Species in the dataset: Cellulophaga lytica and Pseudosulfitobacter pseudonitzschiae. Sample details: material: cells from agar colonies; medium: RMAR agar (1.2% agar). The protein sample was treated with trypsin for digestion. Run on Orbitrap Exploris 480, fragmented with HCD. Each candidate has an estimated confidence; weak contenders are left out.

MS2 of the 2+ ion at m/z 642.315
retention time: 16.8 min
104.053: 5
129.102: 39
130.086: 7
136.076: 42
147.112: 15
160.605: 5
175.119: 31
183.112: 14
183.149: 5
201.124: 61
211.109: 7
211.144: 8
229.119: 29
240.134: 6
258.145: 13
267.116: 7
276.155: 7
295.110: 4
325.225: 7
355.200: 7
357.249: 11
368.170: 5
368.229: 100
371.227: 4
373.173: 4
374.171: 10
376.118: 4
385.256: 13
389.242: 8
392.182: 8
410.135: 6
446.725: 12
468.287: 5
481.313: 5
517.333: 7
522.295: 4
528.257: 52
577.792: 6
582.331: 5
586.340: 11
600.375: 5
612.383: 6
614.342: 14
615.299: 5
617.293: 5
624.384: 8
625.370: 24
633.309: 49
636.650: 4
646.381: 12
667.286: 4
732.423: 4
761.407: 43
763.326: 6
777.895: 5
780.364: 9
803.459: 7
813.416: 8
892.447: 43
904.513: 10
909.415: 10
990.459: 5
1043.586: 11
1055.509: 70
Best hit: EVYMDEKIEK
Chance of being right: 99%
Share of listed intensity explained: 60% | Cleavages seen: 9 of 9 | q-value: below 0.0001 | Organism: Cellulophaga lytica | Residues whose order the peaks leave open: none
Ion assignments: Imm-M (104.053), y1-H2O (129.102), y1-NH3 (130.086), Imm-Y (136.076), y1 (147.112), a2 (201.124), b2-H2O (211.109), b2 (229.119), y2-H2O (258.145), internal YM-CO (267.116), y2 (276.155), internal YM (295.110), y3-H2O (371.227), internal DEK (373.173), b3-H2O (374.171), internal MDE (376.118), y3 (389.242), b3 (392.182), internal YMD (410.135), y7++ (446.725), y4 (517.333), y8++ (528.257), y9++ (577.792), prec-H2O++ (633.309), y5 (646.381), y6 (761.407), y7 (892.447), b8-H2O (990.459), y8 (1055.509)